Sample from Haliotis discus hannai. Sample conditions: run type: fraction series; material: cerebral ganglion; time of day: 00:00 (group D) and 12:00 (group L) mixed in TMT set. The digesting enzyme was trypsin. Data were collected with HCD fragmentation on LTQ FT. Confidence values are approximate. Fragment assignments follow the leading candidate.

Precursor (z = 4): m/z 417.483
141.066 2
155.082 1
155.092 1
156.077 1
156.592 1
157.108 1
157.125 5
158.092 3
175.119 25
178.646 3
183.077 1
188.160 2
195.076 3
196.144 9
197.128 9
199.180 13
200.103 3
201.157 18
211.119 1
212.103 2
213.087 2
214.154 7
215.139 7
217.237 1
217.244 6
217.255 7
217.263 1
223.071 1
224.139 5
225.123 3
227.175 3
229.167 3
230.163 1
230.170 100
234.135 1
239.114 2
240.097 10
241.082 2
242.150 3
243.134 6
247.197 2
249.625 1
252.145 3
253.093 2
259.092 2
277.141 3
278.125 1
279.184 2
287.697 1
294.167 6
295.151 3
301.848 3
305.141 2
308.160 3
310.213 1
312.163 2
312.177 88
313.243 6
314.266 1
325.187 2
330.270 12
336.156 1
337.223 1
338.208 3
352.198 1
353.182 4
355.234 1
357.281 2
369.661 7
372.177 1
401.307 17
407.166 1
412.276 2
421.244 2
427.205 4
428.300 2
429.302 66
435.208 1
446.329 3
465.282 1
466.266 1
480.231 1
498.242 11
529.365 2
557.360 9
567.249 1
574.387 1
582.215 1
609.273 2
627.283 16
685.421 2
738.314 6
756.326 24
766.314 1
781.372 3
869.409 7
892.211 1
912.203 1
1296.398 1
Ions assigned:
230.170,whole tag
312.177,y_2
429.302,b_2
175.119,y_1
756.326,y_6
401.307,a_2
627.283,y_5
199.180,int(LI-CO)
330.270,a_1
498.242,y_4
557.360,b_3
214.154,int(QL-CO)
215.139,int(IE-CO)
869.409,y_7
369.661,y_6-H2O^2
738.314,y_6-H2O
294.167,y_2-H2O
243.134,int(IE)
427.205,y_3
242.150,int(QL)
295.151,y_2-NH3
158.092,y_1-NH3
227.175,int(LI)
200.103,int(AQ)
225.123,int(IE-H2O)
609.273,y_5-H2O
305.141,y_5-H2O^2
529.365,a_3
253.093,int(DH)
241.082,int(EE-H2O)
259.092,int(EE)
279.184,b_3^2
685.421,b_4
412.276,b_2-NH3
435.208,y_7^2
156.592,y_2^2
249.625,y_4^2
157.108,y_1-H2O
372.177,int(IEE)
480.231,y_4-H2O
355.234,int(QLI)
Candidate: K[TMT6plex]AQQLIEEADHR, probability 90%; alternatively [TMT6plex]-KAQQLIEEADHR, probability 10%
Too few site-determining ions to place the modification firmly.
Modified residues: a TMT 6/10/11-plex tag on K1 | Formula: C68[13C]4H120N21[15N]O23 | Calculated monoisotopic mass: 1665.9001 Da | Intensity explained: 75% | Bond coverage: 10 of 11 | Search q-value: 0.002 | Source protein: Paramyosin (A0A286QYA2) | Position in protein: 821-832 | Residues whose order the peaks leave open: K1-A2